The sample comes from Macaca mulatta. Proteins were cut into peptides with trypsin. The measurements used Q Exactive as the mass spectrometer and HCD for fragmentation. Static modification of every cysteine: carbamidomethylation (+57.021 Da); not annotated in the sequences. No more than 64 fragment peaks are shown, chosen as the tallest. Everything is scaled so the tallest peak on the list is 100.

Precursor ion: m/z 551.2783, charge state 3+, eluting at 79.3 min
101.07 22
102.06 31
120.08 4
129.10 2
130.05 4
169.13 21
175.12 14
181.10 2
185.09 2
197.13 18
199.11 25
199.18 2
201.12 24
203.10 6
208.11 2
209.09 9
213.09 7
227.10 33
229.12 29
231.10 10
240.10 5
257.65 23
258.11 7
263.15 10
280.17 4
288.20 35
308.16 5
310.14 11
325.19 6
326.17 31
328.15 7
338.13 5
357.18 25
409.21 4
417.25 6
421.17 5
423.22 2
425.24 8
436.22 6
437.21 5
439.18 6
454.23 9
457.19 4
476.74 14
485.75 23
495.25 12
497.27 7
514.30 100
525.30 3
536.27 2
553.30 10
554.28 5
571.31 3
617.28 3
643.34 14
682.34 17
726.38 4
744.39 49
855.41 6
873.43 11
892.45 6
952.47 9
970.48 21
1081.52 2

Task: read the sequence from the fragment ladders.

The precursor sits at m/z 551.2783 with charge 3+, so the neutral mass is 1650.813 Da.

y series, reading in from the C-terminus, initial value water plus a proton (19.018):
y1 175.12: +156.10 = R
y2 288.20: +113.08 = L/I
y3 417.25: +129.05 = E
y4 514.30: +97.05 = P
y5 643.34: +129.04 = E
y6 744.39: +101.05 = T
y7 873.43: +129.04 = E
y8 970.48: +97.05 = P
From the end of the y ladder to the whole peptide (MH+): 681.34 = a gap of unknown composition

b ladder (N-terminus first), start = proton (1.007):
b2 229.12: +228.11 = tentatively D + L/I, or E + V, or M + P, order unknown
b3 357.18: +128.06 = Q
b4 454.23: +97.05 = P
b5 553.30: +99.07 = V
b6 682.34: +129.04 = E

So far the sequence reads {228.11}QPVEPETEPELR, with masses in place of the unread parts. Read L as L or I.

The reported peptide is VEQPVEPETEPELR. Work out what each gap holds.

228.11 = VE (calculated 228.111)
The peptide's calculated mass is 1650.810 Da.

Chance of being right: 99%
Peak identities: 175.12 y1, 288.20 y2, 417.25 y3, 514.30 y4, 257.65 y4++, 643.34 y5, 744.39 y6, 873.43 y7, 970.48 y8, 485.75 y8++, 229.12 b2, 357.18 b3, 454.23 b4, 553.30 b5, 682.34 b6, 497.27 y4-NH3, 726.38 y6-H2O, 952.47 y8-H2O, 476.74 y8-H2O++, 1081.52 y9-H2O, 436.22 b4-H2O, 536.27 b5-NH3, 201.12 a2, 525.30 a5, 169.13 int PV-CO, 197.13 int PV, 199.11 int EP-CO, 203.10 int ET-CO, 209.09 int EP-H2O, 213.09 int ET-H2O, 227.10 int EP, 231.10 int ET, 240.10 int EQ-H2O, 258.11 int EQ, 308.16 int PVE-H2O, 310.14 int PET-H2O, 325.19 int QPV, 326.17 int PVE, 328.15 int PET, 423.22 int PVEP, 457.19 int EPET, 101.07 imm(Q), 102.06 imm(E)